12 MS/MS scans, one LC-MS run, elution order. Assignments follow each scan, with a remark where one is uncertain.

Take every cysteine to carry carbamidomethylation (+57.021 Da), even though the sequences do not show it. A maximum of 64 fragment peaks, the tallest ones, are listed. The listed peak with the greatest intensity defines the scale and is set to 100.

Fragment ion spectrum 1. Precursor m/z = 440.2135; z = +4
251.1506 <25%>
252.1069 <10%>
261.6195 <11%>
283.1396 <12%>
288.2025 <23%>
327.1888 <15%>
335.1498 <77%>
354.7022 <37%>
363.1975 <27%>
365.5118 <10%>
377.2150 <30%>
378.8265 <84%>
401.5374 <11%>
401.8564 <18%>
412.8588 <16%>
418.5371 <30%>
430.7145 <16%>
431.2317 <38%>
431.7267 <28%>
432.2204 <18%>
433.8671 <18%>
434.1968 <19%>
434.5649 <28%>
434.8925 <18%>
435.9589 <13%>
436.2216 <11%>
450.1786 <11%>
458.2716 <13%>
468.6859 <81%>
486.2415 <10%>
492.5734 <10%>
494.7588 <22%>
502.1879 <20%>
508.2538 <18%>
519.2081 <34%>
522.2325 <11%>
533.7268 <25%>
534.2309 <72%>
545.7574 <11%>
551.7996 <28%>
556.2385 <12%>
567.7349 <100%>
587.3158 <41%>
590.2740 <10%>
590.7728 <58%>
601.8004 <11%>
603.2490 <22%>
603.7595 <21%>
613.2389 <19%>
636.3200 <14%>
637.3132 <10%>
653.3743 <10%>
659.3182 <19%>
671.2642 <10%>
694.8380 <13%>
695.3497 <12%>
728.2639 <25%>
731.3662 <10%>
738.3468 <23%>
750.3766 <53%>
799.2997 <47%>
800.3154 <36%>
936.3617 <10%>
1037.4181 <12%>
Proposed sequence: PNASADDVKSHAESTTK [85%]
Explained intensity: 14% | Precursor neutral mass: 1756.825 Da
Assigned peaks:
* 636.32 = y6
* 430.71 = y8 2+
* 494.76 = y9 2+
* 363.20 = y10 3+
* 601.80 = y11 2+
* 401.54 = y11 3+
* 659.32 = y12 2+
* 694.84 = y13 2+
* 738.35 = y14 2+
* 492.57 = y14 3+
* 283.14 = b3
* 556.24 = b6
* 671.26 = b7
* 486.24 = y9-NH3 2+
* 435.96 = precursor-NH3 4+

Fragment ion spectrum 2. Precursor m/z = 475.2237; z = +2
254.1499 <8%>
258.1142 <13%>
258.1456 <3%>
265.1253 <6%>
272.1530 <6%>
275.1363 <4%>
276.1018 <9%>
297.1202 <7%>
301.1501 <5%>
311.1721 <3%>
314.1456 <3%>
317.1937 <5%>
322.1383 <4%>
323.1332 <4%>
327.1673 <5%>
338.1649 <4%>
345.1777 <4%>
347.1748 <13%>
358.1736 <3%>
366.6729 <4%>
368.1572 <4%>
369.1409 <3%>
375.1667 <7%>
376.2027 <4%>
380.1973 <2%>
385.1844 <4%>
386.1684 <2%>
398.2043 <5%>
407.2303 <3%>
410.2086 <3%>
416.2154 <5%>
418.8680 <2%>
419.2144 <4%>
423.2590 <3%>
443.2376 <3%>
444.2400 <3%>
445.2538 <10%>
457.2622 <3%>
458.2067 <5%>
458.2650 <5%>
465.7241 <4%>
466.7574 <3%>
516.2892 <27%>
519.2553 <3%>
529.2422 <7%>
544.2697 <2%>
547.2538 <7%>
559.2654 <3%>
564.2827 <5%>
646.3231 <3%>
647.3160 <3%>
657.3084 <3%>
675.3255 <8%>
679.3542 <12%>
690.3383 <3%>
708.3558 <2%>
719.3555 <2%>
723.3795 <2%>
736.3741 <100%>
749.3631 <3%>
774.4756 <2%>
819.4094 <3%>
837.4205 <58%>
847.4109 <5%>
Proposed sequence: MSGVTAQGQA [65%]
Precursor neutral mass: 948.433 Da
Assigned peaks:
* 275.14 = y3
* 276.10 = b3
* 375.17 = b4
* 547.25 = b6
* 675.33 = b7
* 385.18 = y4-H2O
* 386.17 = y4-NH3
* 458.21 = b5-H2O
* 529.24 = b6-H2O
* 657.31 = b7-H2O
* 347.17 = a4
* 647.32 = a7

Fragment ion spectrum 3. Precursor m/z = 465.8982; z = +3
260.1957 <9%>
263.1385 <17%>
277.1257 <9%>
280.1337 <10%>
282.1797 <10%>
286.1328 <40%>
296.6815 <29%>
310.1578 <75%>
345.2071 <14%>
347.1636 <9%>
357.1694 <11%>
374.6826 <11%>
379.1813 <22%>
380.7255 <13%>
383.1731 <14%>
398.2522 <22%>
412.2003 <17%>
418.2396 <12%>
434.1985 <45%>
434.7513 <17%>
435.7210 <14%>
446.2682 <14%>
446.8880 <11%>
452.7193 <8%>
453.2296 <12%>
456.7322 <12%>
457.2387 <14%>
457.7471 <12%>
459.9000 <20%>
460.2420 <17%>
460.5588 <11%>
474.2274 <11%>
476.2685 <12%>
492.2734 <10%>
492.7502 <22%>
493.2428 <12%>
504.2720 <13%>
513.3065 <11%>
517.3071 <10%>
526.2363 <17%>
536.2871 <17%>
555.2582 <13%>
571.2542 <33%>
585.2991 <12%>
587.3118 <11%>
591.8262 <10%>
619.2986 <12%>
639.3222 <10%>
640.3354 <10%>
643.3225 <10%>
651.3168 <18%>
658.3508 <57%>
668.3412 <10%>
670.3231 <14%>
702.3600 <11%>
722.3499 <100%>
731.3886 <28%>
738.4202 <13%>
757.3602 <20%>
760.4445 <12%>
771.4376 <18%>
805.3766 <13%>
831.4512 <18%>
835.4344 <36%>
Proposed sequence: GK[+226.0776]NISVHSGDR [90%]
Explained intensity: 26% | Precursor neutral mass: 1394.673 Da
Assigned peaks:
* 347.16 = y3
* 434.20 = y4
* 571.25 = y5
* 286.13 = y5 2+
* 670.32 = y6
* 757.36 = y7
* 379.18 = y7 2+
* 435.72 = y8 2+
* 492.75 = y9 2+
* 446.89 = y10 3+
* 412.20 = b2
* 526.24 = b3
* 639.32 = b4
* 277.13 = y5-H2O 2+
* 459.90 = precursor-H2O 3+

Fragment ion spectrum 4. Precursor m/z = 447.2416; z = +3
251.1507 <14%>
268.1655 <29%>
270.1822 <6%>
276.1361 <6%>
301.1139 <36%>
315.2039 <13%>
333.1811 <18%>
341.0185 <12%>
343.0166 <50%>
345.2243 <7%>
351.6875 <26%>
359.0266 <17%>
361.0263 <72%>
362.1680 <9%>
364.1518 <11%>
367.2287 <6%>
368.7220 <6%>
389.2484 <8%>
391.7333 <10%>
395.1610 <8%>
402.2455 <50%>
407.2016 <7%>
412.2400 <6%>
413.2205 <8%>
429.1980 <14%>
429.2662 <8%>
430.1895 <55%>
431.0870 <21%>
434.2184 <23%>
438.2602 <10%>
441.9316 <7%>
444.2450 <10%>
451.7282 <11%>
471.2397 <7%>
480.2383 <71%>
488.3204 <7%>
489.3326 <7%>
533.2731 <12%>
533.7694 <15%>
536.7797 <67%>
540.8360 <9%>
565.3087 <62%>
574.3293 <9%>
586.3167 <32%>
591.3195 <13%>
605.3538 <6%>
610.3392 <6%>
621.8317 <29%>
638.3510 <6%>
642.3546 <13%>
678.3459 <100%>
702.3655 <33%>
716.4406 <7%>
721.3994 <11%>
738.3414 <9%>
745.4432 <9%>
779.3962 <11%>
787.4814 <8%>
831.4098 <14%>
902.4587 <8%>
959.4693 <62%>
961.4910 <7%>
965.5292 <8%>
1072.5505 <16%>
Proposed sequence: PAVIGAEHYGVAR [99%]
Explained intensity: 41% | Precursor neutral mass: 1338.703 Da
Assigned peaks:
* 345.22 = y3
* 402.25 = y4
* 565.31 = y5
* 702.37 = y6
* 351.69 = y6 2+
* 831.41 = y7
* 451.73 = y8 2+
* 959.47 = y9
* 480.24 = y9 2+
* 1072.55 = y10
* 536.78 = y10 2+
* 586.32 = y11 2+
* 621.83 = y12 2+
* 268.17 = b3
* 638.35 = b7
* 407.20 = y7-H2O 2+
* 270.18 = internal-VIG

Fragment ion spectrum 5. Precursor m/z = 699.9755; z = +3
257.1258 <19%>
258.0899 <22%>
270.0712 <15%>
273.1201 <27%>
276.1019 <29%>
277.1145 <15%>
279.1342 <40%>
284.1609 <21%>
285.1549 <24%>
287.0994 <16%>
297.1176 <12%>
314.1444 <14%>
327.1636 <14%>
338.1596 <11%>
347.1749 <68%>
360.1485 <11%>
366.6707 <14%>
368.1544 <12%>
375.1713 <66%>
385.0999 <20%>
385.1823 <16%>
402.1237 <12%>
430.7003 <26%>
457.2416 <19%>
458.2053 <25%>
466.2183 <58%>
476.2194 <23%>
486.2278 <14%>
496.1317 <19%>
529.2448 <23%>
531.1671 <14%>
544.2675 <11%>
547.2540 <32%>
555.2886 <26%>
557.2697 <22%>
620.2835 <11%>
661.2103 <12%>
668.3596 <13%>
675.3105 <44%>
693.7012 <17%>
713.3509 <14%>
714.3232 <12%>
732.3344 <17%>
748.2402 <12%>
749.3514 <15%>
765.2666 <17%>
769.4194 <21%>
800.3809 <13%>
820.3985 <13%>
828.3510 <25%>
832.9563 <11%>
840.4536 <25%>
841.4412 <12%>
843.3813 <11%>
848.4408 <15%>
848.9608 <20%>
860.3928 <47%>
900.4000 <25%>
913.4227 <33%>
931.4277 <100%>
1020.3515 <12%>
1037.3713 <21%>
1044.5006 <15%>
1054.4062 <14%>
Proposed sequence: MSGVTAQGQALSGQSFEDNNG [90%]
Explained intensity: 52% | Precursor neutral mass: 2096.905 Da
Assigned peaks:
* 1054.41 = y10
* 276.10 = b3
* 375.17 = b4
* 476.22 = b5
* 547.25 = b6
* 675.31 = b7
* 732.33 = b8
* 860.39 = b9
* 931.43 = b10
* 1044.50 = b11
* 287.10 = y3-NH3
* 402.12 = y4-NH3
* 531.17 = y5-NH3
* 765.27 = y7-NH3
* 1037.37 = y10-NH3
* 258.09 = b3-H2O
* 458.21 = b5-H2O
* 529.24 = b6-H2O
* 714.32 = b8-H2O
* 913.42 = b10-H2O
* 347.17 = a4
* 257.13 = internal-AQG
* 273.12 = internal-SGQ
* 314.14 = internal-QGQ
* 360.15 = internal-SGQS
* 385.18 = internal-AQGQ

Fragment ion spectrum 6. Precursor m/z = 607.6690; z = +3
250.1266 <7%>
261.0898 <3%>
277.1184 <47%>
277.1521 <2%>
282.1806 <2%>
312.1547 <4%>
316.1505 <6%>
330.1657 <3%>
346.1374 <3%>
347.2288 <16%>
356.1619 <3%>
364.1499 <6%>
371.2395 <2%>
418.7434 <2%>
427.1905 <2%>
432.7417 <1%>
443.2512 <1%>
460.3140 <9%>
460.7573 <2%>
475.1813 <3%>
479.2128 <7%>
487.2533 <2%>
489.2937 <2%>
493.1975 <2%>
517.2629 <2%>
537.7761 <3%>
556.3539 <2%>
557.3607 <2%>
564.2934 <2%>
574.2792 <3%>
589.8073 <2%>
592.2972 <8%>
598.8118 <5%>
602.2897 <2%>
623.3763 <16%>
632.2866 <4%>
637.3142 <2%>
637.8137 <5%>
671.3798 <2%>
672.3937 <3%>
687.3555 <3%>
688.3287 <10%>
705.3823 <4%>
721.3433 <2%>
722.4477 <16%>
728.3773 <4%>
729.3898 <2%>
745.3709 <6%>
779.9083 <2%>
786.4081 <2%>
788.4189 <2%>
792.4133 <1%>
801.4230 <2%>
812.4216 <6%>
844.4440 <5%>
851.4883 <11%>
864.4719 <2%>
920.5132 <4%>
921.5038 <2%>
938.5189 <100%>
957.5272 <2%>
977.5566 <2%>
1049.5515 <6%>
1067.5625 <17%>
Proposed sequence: AKPK[+226.0776]NVLVLDGESPK [20%] / AK[+226.0776]PKNVLVLDGESPK [15%]
The site of the modification is ambiguous.
Precursor neutral mass: 1819.985 Da
Assigned peaks under the best match:
* 517.26 = y5
* 632.29 = y6
* 745.37 = y7
* 844.44 = y8
* 957.53 = y9
* 864.47 = b6
* 432.74 = b6 2+
* 977.56 = b7
* 250.13 = y5-H2O 2+

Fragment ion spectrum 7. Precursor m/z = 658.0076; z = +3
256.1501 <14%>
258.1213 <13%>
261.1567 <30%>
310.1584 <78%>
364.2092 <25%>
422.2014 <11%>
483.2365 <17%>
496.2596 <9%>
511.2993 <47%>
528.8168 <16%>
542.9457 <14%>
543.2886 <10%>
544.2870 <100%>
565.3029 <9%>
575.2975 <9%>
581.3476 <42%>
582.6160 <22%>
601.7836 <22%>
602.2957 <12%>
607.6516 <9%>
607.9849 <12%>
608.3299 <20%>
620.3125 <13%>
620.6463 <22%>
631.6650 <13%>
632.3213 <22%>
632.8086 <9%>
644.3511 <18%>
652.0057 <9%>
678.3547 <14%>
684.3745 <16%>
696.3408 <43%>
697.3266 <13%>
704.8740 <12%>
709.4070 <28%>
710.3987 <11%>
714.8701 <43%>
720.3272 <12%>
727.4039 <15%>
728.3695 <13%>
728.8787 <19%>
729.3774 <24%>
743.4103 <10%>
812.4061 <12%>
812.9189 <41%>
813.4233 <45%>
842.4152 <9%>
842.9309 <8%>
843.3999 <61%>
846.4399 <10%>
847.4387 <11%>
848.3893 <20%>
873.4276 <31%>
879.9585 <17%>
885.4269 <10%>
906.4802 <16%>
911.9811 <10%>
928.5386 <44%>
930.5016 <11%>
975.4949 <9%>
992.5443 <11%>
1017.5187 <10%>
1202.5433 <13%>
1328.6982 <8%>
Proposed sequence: LLK[+226.0776]GAPVSHPSDPWNK [40%]
Precursor neutral mass: 1971.001 Da
Assigned peaks:
* 261.16 = y2
* 544.29 = y4
* 843.40 = y7
* 422.20 = y7 2+
* 696.34 = y13 2+
* 873.43 = y14 2+
* 582.62 = y14 3+
* 620.31 = y15 3+
* 581.35 = b3
* 709.41 = b5
* 714.87 = b12 2+
* 847.44 = b14-H2O 2+
* 652.01 = precursor-H2O 3+
* 483.24 = internal-K[+226.0776]GA
* 620.65 = y15 3+ isotope

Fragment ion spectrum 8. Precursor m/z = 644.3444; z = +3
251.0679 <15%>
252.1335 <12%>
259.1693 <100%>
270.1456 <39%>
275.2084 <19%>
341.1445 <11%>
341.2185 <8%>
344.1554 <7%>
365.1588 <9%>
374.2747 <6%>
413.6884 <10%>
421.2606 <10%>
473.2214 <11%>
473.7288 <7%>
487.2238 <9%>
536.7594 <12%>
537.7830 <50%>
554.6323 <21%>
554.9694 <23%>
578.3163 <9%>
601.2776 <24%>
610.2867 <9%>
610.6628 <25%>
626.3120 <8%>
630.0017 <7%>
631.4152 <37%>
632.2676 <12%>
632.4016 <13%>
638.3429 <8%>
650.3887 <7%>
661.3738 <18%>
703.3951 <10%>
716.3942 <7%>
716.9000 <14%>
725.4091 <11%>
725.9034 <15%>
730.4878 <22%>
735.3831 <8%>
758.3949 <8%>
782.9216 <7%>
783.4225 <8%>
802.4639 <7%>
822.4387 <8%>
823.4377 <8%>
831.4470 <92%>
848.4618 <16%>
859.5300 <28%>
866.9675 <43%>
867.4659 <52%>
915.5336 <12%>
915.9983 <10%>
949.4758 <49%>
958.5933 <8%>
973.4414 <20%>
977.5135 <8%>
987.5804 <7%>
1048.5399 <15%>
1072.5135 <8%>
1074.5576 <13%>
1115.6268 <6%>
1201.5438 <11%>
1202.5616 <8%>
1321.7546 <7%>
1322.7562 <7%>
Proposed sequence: unassigned
Precursor neutral mass: 1930.011 Da

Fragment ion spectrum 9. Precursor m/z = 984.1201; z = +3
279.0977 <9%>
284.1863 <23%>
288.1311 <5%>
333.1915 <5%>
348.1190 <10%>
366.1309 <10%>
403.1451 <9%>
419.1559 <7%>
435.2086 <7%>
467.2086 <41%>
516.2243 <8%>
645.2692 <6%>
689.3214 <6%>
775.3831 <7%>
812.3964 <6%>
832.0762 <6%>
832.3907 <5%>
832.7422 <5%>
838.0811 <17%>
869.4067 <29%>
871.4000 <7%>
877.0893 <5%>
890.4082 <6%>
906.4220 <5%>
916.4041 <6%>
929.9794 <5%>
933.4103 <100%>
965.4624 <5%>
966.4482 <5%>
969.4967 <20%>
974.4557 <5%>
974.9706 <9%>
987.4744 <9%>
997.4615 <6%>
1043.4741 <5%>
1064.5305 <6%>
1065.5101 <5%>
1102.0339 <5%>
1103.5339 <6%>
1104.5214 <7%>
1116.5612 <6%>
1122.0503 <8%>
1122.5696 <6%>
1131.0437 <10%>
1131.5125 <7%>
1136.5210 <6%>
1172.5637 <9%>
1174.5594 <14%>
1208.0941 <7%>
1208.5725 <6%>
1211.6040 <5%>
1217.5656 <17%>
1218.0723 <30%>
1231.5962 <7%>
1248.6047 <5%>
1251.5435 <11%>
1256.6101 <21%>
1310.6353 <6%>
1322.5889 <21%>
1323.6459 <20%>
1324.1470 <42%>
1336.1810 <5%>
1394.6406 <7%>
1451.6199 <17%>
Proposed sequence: WTTTPDDVVLTVADNGCGIPM[+15.9949]EQQER at M+2 [55%]
Precursor neutral mass: 2949.338 Da (M+2 peak)
Assigned peaks:
* 689.32 = y5
* 933.41 = y7
* 467.21 = y7 2+
* 288.13 = b2
* 916.40 = b8
* 869.41 = y7-CH4SO
* 435.21 = y7-CH4SO 2+
* 1322.59 = y24-NH3 2+
* 997.46 = b9-H2O
* 1211.60 = b11-H2O

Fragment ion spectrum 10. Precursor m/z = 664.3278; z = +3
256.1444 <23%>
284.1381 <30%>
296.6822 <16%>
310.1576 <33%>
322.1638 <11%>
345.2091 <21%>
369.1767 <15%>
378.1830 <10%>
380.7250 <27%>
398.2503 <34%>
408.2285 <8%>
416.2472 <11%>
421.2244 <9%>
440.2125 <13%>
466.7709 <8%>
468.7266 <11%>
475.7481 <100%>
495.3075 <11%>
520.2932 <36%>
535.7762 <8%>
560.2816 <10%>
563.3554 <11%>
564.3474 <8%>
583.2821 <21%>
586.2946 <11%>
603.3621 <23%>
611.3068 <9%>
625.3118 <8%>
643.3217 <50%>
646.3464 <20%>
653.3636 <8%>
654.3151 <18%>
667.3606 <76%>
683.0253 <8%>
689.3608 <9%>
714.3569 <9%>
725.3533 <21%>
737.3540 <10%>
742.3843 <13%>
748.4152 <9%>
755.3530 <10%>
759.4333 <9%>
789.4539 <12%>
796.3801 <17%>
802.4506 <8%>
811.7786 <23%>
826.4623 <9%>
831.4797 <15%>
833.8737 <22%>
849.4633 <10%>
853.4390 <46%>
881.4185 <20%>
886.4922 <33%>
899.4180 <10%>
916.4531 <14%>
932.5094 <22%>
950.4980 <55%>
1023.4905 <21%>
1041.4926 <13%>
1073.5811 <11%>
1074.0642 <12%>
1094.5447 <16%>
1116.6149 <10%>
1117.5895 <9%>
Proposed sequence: AAPMK[+226.0776]ATGSPWFVM[+15.9949]VR [90%]
Explained intensity: 43% | Precursor neutral mass: 1989.962 Da
Assigned peaks:
* 421.22 = y3
* 520.29 = y4
* 667.36 = y5
* 853.44 = y6
* 950.50 = y7
* 475.75 = y7 2+
* 1094.54 = y9
* 725.35 = b5
* 796.38 = b6
* 1041.49 = b9
* 603.36 = y5-CH4SO
* 886.49 = y7-CH4SO
* 625.31 = y11-NH3 2+
* 916.45 = y14-NH3 2+
* 440.21 = b7-H2O 2+
* 468.73 = b8-H2O 2+
* 1023.49 = b9-H2O
* 654.32 = internal-APMK[+226.0776]

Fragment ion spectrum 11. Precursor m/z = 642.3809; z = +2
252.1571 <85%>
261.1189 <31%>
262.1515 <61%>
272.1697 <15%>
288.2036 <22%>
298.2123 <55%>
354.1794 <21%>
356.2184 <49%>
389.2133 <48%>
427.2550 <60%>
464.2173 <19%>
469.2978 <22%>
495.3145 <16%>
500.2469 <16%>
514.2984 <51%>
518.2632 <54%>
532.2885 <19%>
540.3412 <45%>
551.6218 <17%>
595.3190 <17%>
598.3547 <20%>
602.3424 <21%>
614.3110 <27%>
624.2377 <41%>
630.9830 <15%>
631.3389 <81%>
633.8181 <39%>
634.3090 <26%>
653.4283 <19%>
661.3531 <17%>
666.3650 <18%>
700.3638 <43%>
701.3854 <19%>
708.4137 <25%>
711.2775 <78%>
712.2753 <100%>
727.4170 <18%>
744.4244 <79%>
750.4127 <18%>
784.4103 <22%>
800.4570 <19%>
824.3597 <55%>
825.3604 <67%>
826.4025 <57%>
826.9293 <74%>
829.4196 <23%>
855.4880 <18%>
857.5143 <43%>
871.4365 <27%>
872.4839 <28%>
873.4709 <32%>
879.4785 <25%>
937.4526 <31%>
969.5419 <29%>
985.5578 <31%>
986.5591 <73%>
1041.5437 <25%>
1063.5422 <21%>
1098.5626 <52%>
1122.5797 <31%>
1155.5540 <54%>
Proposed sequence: ALLELLLEKNQ [99%]
Explained intensity: 32% | Precursor neutral mass: 1282.747 Da
Assigned peaks:
* 261.12 = y2
* 389.21 = y3
* 518.26 = y4
* 631.34 = y5
* 744.42 = y6
* 857.51 = y7
* 986.56 = y8
* 298.21 = b3
* 427.26 = b4
* 540.34 = b5
* 653.43 = b6
* 500.25 = y4-H2O
* 614.31 = y5-NH3
* 969.54 = y8-NH3
* 598.35 = y10-NH3 2+
* 356.22 = internal-LLE

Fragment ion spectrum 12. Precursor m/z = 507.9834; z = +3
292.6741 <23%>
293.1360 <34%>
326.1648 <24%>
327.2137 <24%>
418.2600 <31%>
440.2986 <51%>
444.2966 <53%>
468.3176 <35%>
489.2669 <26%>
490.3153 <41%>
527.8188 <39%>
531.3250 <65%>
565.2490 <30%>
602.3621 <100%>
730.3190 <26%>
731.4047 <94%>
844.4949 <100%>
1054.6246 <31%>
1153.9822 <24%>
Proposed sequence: ALLAVPILEASGLVR [90%]
Explained intensity: 61% | Precursor neutral mass: 1520.928 Da
Assigned peaks:
* 444.30 = y4
* 531.33 = y5
* 602.36 = y6
* 731.40 = y7
* 844.49 = y8
* 1054.62 = y10
* 527.82 = y10 2+
* 468.32 = b5

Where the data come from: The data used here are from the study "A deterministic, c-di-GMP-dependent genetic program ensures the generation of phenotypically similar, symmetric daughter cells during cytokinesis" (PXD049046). Sample species: Myxococcus xanthus. The sample: material: cells; treatment: biotin 100 µM and cephalexin 35 µg/ml; time: 4 h; medium: 1% CTT liquid medium; extract: streptavidin enrichment of biotinylated proteins, on-bead tryptic digest. Peptides were produced with trypsin as the protease. MS instrument: Orbitrap Exploris 480 | fragmentation: HCD.